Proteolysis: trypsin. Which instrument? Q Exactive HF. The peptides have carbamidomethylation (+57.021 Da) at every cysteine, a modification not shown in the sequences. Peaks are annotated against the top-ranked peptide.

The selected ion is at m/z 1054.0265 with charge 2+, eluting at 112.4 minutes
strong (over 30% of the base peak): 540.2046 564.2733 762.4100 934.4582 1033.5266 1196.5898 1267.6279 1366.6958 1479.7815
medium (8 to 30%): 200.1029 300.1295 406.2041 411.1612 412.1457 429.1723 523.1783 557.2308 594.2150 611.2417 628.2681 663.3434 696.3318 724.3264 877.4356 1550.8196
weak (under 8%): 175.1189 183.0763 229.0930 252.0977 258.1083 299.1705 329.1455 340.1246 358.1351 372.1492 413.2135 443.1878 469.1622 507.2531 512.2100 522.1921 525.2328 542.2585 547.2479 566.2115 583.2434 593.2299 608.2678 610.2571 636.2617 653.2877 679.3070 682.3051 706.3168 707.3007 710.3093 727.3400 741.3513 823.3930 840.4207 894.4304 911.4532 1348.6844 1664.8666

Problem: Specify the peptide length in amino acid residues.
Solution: Its length is 21 residues.

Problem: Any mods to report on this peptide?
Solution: None.

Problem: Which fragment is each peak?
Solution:
175.1189	y1
406.2041	y4
507.2531	y5
564.2733	y6
663.3434	y7
762.4100	y8
877.4356	y9
934.4582	y10
1033.5266	y11
1196.5898	y12
1267.6279	y13
1366.6958	y14
1479.7815	y15
1550.8196	y16
1664.8666	y17
200.1029	b2
329.1455	b3
443.1878	b4
557.2308	b5
628.2681	b6
741.3513	b7
840.4207	b8
911.4532	b9
547.2479	y6-NH3
1348.6844	y14-H2O
183.0763	b2-NH3
540.2046	b5-NH3
610.2571	b6-H2O
611.2417	b6-NH3
724.3264	b7-NH3
823.3930	b8-NH3
894.4304	b9-NH3
229.0930	internal NN
258.1083	internal QE
299.1705	internal NAI
300.1295	internal NNA
340.1246	internal ENN-H2O
358.1351	internal ENN
372.1492	internal QEN
413.2135	internal NNAI
429.1723	internal ENNA

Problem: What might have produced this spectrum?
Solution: AQENNAIVAYVGDVVGTGSSR, very high

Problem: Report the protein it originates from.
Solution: Aconitate hydratase B (acnB, A0AAI8QH17), residues 228 to 248.

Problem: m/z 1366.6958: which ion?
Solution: m/z 1366.6958 is identified as y14, representing the last 14 residues (VAYVGDVVGTGSSR), charge 1+.